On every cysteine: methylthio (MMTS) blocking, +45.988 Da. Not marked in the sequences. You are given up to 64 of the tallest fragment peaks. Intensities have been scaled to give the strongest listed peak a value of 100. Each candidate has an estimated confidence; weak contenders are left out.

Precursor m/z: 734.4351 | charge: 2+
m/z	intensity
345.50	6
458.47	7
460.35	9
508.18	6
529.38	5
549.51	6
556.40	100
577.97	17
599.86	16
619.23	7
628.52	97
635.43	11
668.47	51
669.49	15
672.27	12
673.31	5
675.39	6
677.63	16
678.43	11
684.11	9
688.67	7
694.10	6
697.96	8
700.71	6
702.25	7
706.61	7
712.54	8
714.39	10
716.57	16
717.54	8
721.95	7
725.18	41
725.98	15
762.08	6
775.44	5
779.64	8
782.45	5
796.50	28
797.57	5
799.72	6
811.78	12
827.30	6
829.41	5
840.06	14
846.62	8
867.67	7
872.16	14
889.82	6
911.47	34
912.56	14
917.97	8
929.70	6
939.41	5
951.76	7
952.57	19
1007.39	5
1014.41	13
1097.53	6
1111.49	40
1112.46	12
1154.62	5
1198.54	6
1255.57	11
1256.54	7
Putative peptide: LVTGWDKPIIIGR (99%)
PTMs: none; Formula: C69H114N18O17; Mass error: -3.6 ppm; Backbone bonds with an ion: 6 of 12; Protein's organism: Bemisia tabaci; Residues whose order the peaks leave open: L1-V2, P8-R13
Ion assignments: y6 (668.47), y7 (796.50), y8 (911.47), y9 (1097.53), y9++ (549.51), y10 (1154.62), y10++ (577.97), y11 (1255.57), y11++ (628.52), b6 (672.27), b7-H2O (782.45), a5 (529.38), p-H2O++ (725.18), y6 M+1 (669.49), b6 M+1 (673.31), y7 M+1 (797.57), y8 M+1 (912.56), y11 M+1 (1256.54)

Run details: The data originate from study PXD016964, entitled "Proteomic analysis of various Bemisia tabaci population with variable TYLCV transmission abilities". The sample analysed here came from Bemisia tabaci. Proteins were subjected to digestion with trypsin. The experiment used LTQ Orbitrap Velos as its mass spectrometer. Fragment tolerance: 0.5 m/z.